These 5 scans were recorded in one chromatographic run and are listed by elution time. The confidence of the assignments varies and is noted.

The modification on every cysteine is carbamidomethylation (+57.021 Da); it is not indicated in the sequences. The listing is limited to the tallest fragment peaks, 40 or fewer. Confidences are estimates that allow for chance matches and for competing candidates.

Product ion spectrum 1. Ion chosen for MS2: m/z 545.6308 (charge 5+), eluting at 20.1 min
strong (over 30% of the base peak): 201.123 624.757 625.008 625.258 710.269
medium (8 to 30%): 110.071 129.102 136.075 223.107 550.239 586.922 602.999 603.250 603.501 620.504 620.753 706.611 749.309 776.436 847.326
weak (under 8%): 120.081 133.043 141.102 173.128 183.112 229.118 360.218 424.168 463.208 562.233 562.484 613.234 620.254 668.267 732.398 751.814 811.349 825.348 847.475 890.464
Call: DLSYKDRHW(diox)HEACFHCSQCR
Posterior probability: 0.35
Not ruled out: n/a
Labelled peaks:
mz,ion
201.12,a2
710.27,y5
110.07,imm H
550.24,y4
749.31,y16^3
136.08,imm Y
847.33,y6
706.61,y15^3
229.12,b2
613.23,y9^2
424.17,y6^2
133.04,imm C(cam)
120.08,imm F
668.27,y14^3
463.21,y3

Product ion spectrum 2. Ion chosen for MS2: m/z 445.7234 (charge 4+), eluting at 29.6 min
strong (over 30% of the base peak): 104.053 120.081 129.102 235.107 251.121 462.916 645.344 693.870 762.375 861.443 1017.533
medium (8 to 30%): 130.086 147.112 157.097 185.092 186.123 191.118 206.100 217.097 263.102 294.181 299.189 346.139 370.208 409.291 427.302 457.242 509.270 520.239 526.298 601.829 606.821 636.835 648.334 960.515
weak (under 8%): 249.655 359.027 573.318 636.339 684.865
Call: MFDPSGKGVVNKD(-h2o)EFK
Posterior probability: 0.80
Not ruled out: MFDPSGKGVVNKDE(-h2o)FK - 0.10
The doubt is over which residue is modified.
Source protein: Myosin regulatory light chain 2, atrial isoform (MYL7, Q01449) | Location: 113-128
Labelled peaks under the best match:
mz,ion
120.08,imm F
104.05,imm M
129.10,y1-H2O
462.92,y13^3
645.34,y12^2
693.87,y13^2
1017.53,y9
251.12,a2
762.38,y6
861.44,y7
235.11,int FD-CO
601.83,y11^2
263.10,int FD
185.09,int PS
520.24,y4
147.11,y1
648.33,y5
186.12,int GK
157.10,int GV
130.09,y1-NH3
370.21,int PSGK
526.30,int PSGKGV
509.27,y9^2
294.18,y2
636.84,y12-NH3^2
960.52,y8
573.32,y10^2
684.87,y13-H2O^2
636.34,y12-H2O^2

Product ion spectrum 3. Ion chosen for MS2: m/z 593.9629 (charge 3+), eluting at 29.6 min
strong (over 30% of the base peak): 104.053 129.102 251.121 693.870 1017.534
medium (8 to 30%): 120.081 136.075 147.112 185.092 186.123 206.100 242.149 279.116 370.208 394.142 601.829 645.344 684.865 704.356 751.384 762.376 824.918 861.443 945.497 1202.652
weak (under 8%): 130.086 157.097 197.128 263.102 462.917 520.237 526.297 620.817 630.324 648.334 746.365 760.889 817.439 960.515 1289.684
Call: MFDPSGKGVVNKD(-h2o)EFK
Posterior probability: 0.75
Not ruled out: MFDPSGKGVVNKDE(-h2o)FK - 0.10
The doubt is over which residue is modified.
Source protein: Myosin regulatory light chain 2, atrial isoform (MYL7, Q01449) | Location: 113-128
Labelled peaks under the best match:
mz,ion
693.87,y13^2
251.12,a2
104.05,imm M
1017.53,y9
129.10,y1-H2O
751.38,y14^2
861.44,y7
645.34,y12^2
120.08,imm F
762.38,y6
370.21,int PSGK
279.12,b2
824.92,y15^2
601.83,y11^2
684.87,y13-H2O^2
394.14,b3
147.11,y1
185.09,int PS
186.12,int GK
1202.65,y11
462.92,y13^3
130.09,y1-NH3
1289.68,y12
648.33,y5
263.10,int FD
526.30,int PSGKGV
960.52,y8
157.10,int GV
520.24,y4
630.32,y5-H2O

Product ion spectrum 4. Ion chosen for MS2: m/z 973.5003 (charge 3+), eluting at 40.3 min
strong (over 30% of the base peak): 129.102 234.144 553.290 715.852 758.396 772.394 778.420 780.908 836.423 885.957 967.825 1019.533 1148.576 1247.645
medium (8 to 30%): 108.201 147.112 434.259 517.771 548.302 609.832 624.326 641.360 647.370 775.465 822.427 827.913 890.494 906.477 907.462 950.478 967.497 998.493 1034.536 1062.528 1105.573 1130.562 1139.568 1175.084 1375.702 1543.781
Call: KALQEAHQQALD(-h2o)DLQVEEDKVNSLSK
Posterior probability: 0.45
Not ruled out: KALQEAHQQALDD(-h2o)LQVEEDKVNSLSK - 0.45
The doubt is over which residue is modified.
Source protein: Myosin-6 (MYH6, P13533) | Location: 999-1024
Labelled peaks under the best match:
mz,ion
1148.58,y10
836.42,b15^2
1247.65,y11
967.83,precursor-NH3^3
715.85,b13^2
772.39,b14^2
129.10,y1-H2O
1019.53,y9
234.14,y2
553.29,b10^2
885.96,b16^2
778.42,b7
548.30,y5
890.49,y8
907.46,y16^2
775.47,y7
624.33,y11^2
1139.57,y20^2
906.48,b8
647.37,y6
1130.56,y10-H2O
641.36,b6
1375.70,y12
967.50,precursor-H2O^3
517.77,b9^2
1543.78,b14
1034.54,b9
950.48,b17^2
827.91,b15-NH3^2
609.83,b11^2
147.11,y1
434.26,y4
1105.57,b10
1062.53,y19-NH3^2
1175.08,y21^2
998.49,y18-NH3^2

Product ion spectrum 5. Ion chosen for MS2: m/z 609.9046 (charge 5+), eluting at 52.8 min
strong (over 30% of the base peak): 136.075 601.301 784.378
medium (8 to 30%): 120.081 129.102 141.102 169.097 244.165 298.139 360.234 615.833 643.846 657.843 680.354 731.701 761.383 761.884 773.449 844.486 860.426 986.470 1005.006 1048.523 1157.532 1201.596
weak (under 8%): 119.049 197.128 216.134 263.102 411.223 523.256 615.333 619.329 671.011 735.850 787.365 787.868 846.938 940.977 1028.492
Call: SKDMIIRGGENIYPAELEDFFHTHPK via the M+1 peak
Posterior probability: 0.90
Not ruled out: n/a
Formula: C137H206N36O41S | Theoretical neutral mass: 3043.4862 Da | Bond coverage: 9 of 25 | Source protein: Medium-chain acyl-CoA ligase ACSF2, mitochondrial (ACSF2, Q96CM8) | Location: 509-534
Labelled peaks:
mz,ion
136.08,imm Y
601.30,b11^2
784.38,y13^2
129.10,y1-H2O
657.84,b12^2
244.17,y2
1201.60,b11
298.14,int PAE
169.10,int PA
1157.53,y9
120.08,imm F
141.10,int PA-CO
1028.49,y8
263.10,int DF
523.26,y13^3
619.33,y5
735.85,y12^2
411.22,int PAEL
216.13,b2

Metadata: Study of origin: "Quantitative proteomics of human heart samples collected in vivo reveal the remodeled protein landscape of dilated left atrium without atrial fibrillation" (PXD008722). The sample originates from Homo sapiens. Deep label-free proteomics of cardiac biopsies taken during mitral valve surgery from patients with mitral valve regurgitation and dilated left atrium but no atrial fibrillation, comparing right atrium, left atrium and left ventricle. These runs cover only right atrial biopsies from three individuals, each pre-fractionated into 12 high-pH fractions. Proteolytic enzyme: trypsin. Instrument used: Q Exactive. Fragmentation used: HCD.